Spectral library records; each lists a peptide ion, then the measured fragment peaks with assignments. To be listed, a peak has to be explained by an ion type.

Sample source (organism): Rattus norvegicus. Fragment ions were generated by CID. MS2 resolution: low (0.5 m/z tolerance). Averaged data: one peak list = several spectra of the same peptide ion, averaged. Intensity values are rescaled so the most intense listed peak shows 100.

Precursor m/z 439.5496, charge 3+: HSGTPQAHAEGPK
```
710.40,3 = y7+i
709.40,11 = y7
679.40,4 = b7
639.40,3 = y6+i
638.40,14 = y6
608.30,4 = b6
590.50,36 = y12^2
586.10,15 = b12^2
581.50,9 = y12-H2O^2
547.00,10 = y11^2
528.50,11 = b11-H2O^2
509.00,14 = b10^2
502.40,3 = y5+i
501.30,13 = y5
499.90,24 = b10-H2O^2
468.00,23 = y9^2
433.70,100 = precursor-H2O^3
399.90,9 = b8-H2O^2
383.20,6 = b4
319.90,14 = y6^2
301.20,20 = y3
225.10,5 = b2
```
Confidence in the match: firm, 99%

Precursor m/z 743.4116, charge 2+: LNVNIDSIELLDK
```
1259.60,19 = y11+i
1258.50,39 = y11
1225.50,8 = b11+i
1224.50,13 = b11
1160.50,23 = y10+i
1159.60,53 = y10
1111.50,8 = b10
1046.60,11 = y9+i
1045.60,28 = y9
981.50,5 = b9-NH3
933.50,34 = y8+i
932.50,100 = y8
869.50,10 = b8
852.50,6 = b8-NH3
818.60,7 = y7+i
817.50,21 = y7
730.30,20 = y6
669.30,12 = b6
617.40,15 = y5
555.30,5 = b5+i
554.40,25 = b5
537.30,21 = b5-NH3
488.30,13 = y4
441.20,6 = b4
424.30,8 = b4-NH3
375.30,8 = y3
327.20,8 = b3
262.20,12 = y2
228.10,8 = b2
```
Confidence in the match: firm, 99%